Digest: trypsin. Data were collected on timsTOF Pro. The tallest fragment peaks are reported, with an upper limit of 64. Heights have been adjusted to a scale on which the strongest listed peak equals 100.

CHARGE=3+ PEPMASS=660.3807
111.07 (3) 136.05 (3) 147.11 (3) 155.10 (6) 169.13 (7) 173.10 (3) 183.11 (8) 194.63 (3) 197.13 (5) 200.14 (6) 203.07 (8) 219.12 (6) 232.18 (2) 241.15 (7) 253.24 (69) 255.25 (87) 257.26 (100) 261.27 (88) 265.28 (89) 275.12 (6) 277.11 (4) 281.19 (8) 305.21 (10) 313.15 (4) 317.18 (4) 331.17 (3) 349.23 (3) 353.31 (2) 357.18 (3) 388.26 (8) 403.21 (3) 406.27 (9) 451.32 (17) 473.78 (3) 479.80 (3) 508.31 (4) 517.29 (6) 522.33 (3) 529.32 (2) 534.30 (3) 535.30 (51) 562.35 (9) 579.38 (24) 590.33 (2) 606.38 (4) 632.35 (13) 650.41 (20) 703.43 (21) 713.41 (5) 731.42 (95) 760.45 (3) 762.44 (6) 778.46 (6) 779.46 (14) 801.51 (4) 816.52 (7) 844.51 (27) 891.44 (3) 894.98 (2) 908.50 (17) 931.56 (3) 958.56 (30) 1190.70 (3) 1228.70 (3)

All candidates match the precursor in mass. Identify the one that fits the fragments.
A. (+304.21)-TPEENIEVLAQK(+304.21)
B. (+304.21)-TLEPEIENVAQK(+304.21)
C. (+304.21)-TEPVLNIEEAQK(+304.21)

C; (+304.21)-TEPVLNIEEAQK(+304.21).

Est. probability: 0.99
Peak assignments: 451.32 is y1, 579.38 is y2, 650.41 is y3, 779.46 is y4, 908.50 is y5, 406.27 is b1, 535.30 is b2, 632.35 is b3, 731.42 is b4, 844.51 is b5, 958.56 is b6, 562.35 is y2-NH3, 762.44 is y4-NH3, 517.29 is b2-H2O, 713.41 is b4-H2O, 703.43 is a4, 816.52 is a5, 357.18 is internal-NIE, 305.21 is whole tag